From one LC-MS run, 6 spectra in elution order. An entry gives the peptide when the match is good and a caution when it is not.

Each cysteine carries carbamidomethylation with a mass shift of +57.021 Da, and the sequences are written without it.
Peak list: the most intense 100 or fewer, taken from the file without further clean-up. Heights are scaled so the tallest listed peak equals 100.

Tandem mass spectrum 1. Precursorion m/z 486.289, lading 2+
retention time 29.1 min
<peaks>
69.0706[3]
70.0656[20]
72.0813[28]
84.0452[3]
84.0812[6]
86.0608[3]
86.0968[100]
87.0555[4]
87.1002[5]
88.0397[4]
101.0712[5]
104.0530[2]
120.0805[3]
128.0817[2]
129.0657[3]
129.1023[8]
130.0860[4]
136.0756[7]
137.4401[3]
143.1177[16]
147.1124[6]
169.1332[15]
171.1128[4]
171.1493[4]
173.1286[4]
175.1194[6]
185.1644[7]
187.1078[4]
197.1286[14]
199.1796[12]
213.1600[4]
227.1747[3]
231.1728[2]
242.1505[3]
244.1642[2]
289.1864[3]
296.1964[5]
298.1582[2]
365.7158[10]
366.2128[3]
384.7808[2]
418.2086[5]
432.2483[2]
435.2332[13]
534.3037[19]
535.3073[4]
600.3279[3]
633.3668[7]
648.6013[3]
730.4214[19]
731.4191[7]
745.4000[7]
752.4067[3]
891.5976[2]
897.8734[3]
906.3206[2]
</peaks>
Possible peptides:
  AGIPVVPYR (strong)
Identified fragments:
- 175.12: y1
- 435.23: y3
- 534.30: y4
- 633.37: y5
- 730.42: y6
- 365.72: y6++
- 129.07: b2
- 242.15: b3
- 418.21: y3-NH3
- 101.07: a2
- 143.12: int GI-CO
- 169.13: int PV-CO
- 171.11: int GI
- 197.13: int PV
- 296.20: int PVV
- 70.07: imm. P
- 72.08: imm. V
- 86.10: imm. L/I
- 136.08: imm. Y
- 87.10: imm. L/I isotope
- 535.31: y4 isotope
- 731.42: y6 isotope

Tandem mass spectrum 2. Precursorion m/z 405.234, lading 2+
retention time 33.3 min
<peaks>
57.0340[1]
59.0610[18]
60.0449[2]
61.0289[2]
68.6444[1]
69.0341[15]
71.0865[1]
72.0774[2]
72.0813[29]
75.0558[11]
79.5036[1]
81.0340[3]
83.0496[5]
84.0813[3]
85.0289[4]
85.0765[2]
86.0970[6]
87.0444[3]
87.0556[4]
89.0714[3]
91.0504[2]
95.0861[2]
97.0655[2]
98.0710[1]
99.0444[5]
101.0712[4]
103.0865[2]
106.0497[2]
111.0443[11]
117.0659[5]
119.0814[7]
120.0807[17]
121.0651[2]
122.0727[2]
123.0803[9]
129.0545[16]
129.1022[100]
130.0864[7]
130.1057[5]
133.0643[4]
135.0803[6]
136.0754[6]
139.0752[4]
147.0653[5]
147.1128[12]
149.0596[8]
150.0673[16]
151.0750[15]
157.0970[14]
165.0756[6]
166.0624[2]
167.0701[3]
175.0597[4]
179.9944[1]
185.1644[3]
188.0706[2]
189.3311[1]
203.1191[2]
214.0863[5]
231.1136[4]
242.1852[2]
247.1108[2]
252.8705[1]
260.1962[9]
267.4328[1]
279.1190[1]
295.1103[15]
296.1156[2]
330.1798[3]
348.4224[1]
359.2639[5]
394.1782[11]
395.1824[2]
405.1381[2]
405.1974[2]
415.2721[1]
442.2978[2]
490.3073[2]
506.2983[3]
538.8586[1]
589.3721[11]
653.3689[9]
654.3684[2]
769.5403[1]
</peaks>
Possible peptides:
  GVFM[+15.9949]VIK (strong)
Identified fragments:
- 147.11: y1
- 260.20: y2
- 359.26: y3
- 506.30: y4
- 653.37: y5
- 157.10: b2
- 130.09: y1-NH3
- 242.19: y2-H2O
- 589.37: y5-CH4SO
- 129.10: a2
- 247.11: int M[+15.9949]V
- 295.11: int FM[+15.9949]
- 394.18: int VFM[+15.9949]
- 72.08: imm. V
- 84.08: imm. K-NH3
- 86.10: imm. L/I
- 120.08: imm. F
- 130.11: a2 isotope
- 296.12: int FM[+15.9949] isotope
- 395.18: int VFM[+15.9949] isotope
- 654.37: y5 isotope

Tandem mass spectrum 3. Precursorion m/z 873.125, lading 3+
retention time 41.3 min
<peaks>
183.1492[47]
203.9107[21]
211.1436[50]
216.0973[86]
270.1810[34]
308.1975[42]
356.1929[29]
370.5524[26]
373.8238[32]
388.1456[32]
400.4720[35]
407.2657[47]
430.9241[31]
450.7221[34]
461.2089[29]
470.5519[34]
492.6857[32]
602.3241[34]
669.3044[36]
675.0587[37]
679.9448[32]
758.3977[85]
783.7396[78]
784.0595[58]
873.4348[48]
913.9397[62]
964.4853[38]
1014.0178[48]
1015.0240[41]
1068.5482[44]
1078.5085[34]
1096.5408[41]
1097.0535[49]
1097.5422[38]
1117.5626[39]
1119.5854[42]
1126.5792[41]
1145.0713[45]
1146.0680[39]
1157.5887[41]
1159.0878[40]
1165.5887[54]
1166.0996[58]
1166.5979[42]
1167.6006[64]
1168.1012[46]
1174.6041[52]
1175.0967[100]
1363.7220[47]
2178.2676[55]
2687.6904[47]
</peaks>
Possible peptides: unidentified

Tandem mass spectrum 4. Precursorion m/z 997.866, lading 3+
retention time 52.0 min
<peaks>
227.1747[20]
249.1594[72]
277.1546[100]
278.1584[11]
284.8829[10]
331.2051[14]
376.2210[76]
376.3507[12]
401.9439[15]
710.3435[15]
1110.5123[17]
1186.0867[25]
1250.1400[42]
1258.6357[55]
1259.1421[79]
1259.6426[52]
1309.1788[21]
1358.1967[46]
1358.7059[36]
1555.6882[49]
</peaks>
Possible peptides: no peptide assigned

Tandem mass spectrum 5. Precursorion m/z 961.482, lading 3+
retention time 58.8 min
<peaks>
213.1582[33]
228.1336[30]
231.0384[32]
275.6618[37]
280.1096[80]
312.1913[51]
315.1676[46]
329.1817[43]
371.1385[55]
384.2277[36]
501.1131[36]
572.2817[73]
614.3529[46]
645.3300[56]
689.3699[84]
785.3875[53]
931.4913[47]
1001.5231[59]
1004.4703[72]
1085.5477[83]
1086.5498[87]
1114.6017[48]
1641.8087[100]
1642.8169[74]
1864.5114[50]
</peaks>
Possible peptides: no peptide assigned

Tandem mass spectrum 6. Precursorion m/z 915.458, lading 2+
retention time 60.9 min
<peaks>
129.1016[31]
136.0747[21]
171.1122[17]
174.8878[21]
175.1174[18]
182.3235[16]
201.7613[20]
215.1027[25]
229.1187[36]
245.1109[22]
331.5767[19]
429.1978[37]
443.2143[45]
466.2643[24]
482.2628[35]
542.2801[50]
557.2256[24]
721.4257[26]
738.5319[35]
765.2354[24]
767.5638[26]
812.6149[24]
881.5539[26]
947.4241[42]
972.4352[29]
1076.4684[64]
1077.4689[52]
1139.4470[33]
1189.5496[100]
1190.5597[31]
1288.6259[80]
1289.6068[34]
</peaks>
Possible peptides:
  LDVDVVLECTGFFTSK (strong)
Identified fragments:
- 482.26: y4
- 947.42: y8
- 1076.47: y9
- 1189.55: y10
- 1288.63: y11
- 229.12: b2
- 443.21: b4
- 542.28: b5
- 129.10: y1-H2O
- 215.10: int DV
- 429.20: int DVDV
- 1077.47: y9 isotope
- 1190.56: y10 isotope

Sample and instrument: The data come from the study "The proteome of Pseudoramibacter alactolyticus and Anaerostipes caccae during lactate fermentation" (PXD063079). The study's record names Anaerostipes caccae and Pseudoramibacter alactolyticus. Sample conditions: material: cells; time: mid-exponential phase. Cleaved with trypsin. Acquisition details: instrument Q Exactive, fragmentation HCD.